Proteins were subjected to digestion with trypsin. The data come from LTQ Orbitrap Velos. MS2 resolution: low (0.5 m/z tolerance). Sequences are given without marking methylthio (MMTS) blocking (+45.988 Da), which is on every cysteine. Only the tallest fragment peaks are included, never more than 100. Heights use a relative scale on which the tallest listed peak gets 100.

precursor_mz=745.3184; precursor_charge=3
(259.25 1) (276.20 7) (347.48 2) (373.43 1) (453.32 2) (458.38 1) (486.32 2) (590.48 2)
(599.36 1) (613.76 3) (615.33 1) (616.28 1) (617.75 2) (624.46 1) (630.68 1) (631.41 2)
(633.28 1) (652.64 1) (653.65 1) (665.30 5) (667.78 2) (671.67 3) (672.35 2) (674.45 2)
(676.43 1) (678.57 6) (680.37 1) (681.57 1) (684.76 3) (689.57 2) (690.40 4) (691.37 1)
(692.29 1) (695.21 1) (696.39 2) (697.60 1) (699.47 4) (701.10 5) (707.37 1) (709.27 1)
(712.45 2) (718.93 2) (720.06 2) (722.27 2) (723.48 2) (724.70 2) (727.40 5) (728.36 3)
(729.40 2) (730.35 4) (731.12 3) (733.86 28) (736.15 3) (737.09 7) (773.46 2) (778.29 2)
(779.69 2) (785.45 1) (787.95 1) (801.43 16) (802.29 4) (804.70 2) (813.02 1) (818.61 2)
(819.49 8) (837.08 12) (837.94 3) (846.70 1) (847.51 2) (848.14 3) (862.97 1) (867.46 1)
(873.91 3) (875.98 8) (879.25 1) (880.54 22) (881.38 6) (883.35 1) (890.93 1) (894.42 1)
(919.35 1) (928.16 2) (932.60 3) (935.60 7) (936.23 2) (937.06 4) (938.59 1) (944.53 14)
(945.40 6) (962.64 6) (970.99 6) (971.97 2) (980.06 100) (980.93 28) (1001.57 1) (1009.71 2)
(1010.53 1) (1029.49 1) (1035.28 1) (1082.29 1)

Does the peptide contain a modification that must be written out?
Negative.

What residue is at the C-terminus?
The residue is arginine (R).

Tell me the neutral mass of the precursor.
2232.933 Da, i.e. (m/z − 1.00728) × 3.

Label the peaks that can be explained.
276.20	b2
665.30	y5
690.40	b7
691.37	b7 isotope
801.43	y13 2+
837.08	y14 2+
880.54	y15 2+
944.53	y16 2+
980.06	y17 2+

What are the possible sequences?
FQAQSAGTTYCHDIPDMFR
How sure: very strong, 99%
Next best: -

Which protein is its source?
Acetyl CoA carboxylase (A0A6B9I924), residues 1748 to 1766; number of other genes with the same peptide: 3.

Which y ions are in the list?
y5, y13, y14, y15, y16 and y17.

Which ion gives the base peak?
The signal at m/z 980.06 corresponds to y17 2+, namely the last 17 residues (AQSAGTTYCHDIPDMFR), charge 2+.

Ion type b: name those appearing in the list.
b2 and b7.